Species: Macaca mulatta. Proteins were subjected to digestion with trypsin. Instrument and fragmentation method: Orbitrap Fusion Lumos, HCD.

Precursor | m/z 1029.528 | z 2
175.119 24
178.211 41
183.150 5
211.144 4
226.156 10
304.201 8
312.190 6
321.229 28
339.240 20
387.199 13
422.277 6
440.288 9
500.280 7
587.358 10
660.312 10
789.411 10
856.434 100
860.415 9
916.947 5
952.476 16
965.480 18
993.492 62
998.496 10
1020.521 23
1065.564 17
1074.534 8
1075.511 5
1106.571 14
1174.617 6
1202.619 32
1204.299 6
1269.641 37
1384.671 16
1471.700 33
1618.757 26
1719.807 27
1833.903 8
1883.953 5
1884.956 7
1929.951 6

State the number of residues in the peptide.
Its length is 17 residues.

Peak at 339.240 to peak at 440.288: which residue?
Difference 101.048, in line with threonine (T) (residue mass 101.048).

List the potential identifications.
KPITFSDYIHPVC(cam)LPDR
Confidence: 0.99

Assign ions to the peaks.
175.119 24 y1
178.211 41 ?
183.150 5 internal-PI-CO
211.144 4 internal-PI
226.156 10 b2
304.201 8 ?
312.190 6 internal-PIT
321.229 28 b3-H2O
339.240 20 b3
387.199 13 y3
422.277 6 b4-H2O
440.288 9 b4
500.280 7 y4
587.358 10 b5
660.312 10 y5
789.411 10 b7
856.434 100 y7
860.415 9 y14(2+)
916.947 5 y15(2+)
952.476 16 b8
965.480 18 y16(2+)
993.492 62 y8
998.496 10 ?
1020.521 23 precursor-H2O(2+)
1065.564 17 b9
1074.534 8 ?
1075.511 5 ?
1106.571 14 y9
1174.617 6 a10
1202.619 32 b10
1204.299 6 ?
1269.641 37 y10
1384.671 16 y11
1471.700 33 y12
1618.757 26 y13
1719.807 27 y14
1833.903 8 ?
1883.953 5 b16
1884.956 7 b16+i
1929.951 6 y16

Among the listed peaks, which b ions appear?
b2, b3, b4, b5, b7, b8, b9, b10 and b16.